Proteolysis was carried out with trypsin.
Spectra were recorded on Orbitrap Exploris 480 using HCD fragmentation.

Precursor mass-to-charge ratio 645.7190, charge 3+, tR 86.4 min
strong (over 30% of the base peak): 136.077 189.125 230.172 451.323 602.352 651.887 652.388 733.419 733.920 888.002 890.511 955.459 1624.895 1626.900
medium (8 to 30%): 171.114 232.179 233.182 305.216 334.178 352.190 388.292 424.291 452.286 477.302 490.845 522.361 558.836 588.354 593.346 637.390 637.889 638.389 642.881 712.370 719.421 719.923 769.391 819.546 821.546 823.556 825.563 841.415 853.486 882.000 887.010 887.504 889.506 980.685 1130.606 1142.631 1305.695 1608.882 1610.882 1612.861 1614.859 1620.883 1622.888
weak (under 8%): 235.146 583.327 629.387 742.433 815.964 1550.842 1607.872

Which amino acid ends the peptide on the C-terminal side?
The residue is lysine (K).

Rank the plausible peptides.
(+304.21)-FMEENPK(+304.21)K(+304.21)
Estimated probability: 0.98

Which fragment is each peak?
whole tag at 305.216, a1 at 424.291, y1 at 451.323, b1 at 452.286, y3^2+ at 490.845, b2 at 583.327, b3 at 712.370, y7-H2O^2+ at 733.419, y7-NH3^2+ at 733.920, y7^2+ at 742.433, b4 at 841.415, b5 at 955.459, y3 at 980.685

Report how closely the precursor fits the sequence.
m/z (calc) = 645.7112; error = +12.1 ppm.